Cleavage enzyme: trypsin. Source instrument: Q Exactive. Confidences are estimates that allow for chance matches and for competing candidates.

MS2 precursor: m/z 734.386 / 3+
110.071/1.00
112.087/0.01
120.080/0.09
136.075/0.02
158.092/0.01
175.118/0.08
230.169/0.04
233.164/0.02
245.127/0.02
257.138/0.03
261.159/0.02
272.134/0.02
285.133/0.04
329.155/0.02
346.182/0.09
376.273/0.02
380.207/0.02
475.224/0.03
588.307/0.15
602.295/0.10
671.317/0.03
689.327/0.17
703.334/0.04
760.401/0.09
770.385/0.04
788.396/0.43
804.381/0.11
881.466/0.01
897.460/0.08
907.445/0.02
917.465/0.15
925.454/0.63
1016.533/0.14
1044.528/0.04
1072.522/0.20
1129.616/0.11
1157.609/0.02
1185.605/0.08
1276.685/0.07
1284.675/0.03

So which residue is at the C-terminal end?
Arginine, R.

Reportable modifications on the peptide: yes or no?
Yes, the peptide has a TMT 6/10/11-plex tag on the N-terminus.

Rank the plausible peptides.
1. (tmt)-QEDSVHFLVLTDIEGNR, probability 99%

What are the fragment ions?
175.12	y1
346.18	y3
475.22	y4
588.31	y5
703.33	y6
804.38	y7
917.47	y8
1016.53	y9
1129.62	y10
1276.69	y11
602.30	b3
689.33	b4
788.40	b5
925.45	b6
1072.52	b7
1185.61	b8
1284.68	b9
158.09	y1-NH3
272.13	y2-NH3
329.16	y3-NH3
671.32	b4-H2O
770.39	b5-H2O
907.45	b6-H2O
760.40	a5
897.46	a6
1044.53	a7
1157.61	a8
233.16	internal FL-CO
257.14	internal HF-CO
261.16	internal FL
285.13	internal HF
110.07	immonium H
112.09	immonium R-NH3
120.08	immonium F
230.17	tag ion

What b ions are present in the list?
b3, b4, b5, b6, b7, b8 and b9.

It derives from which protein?
UDENN domain-containing protein (NEMVEDRAFT_v1g200924, A7RR92), residues 139 to 155.

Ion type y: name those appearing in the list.
y1, y3, y4, y5, y6, y7, y8, y9, y10 and y11.